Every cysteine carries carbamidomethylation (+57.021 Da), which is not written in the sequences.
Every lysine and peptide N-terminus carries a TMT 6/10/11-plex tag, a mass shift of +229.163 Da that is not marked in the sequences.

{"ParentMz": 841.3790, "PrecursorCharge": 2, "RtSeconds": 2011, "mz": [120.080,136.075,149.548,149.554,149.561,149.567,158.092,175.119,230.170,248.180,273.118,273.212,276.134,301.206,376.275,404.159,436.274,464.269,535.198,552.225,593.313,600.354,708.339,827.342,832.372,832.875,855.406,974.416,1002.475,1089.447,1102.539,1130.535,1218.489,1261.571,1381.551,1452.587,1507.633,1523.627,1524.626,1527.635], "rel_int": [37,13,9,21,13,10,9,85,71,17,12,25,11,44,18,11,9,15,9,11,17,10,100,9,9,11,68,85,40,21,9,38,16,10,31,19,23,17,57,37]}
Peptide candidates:
1) AYEDFFQMMDR	99%
Formula: C72[13C]4H109N16[15N]O22S2
Matched intensity: 78%
Bond coverage: 9 of 10
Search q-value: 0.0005
Source protein: Alpha-1,2-mannosyltransferase-like protein (CTHT_0072470, G0SFX3)
Position in protein: 369-379
Taxon: Chaetomium thermophilum
Neutral mass: 1680.743 Da
Ions assigned: y1 (175.119) | y4 (552.225) | y7 (974.416) | y8 (1089.447) | y9 (1218.489) | y10 (1381.551) | b1 (301.206) | b2 (464.269) | b3 (593.313) | b4 (708.339) | b5 (855.406) | b6 (1002.475) | b7 (1130.535) | b8 (1261.571) | b10 (1507.633) | y1-NH3 (158.092) | y2-NH3 (273.118) | y3-NH3 (404.159) | y4-NH3 (535.198) | a1 (273.212) | a2 (436.274) | a7 (1102.539) | prec-H2O++ (832.372) | internal FQ (276.134) | immonium F (120.080) | immonium Y (136.075) | tag ion (230.170) | prec-H2O++ isotope (832.875)

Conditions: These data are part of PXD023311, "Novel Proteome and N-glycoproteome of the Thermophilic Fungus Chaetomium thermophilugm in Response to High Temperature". Sample species: Thermochaetoides thermophila. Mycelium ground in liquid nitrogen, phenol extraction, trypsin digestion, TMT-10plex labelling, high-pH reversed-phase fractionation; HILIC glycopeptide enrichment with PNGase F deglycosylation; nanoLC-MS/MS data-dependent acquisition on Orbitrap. Digestion was done with trypsin. Instrument and fragmentation method: Q Exactive Plus, HCD.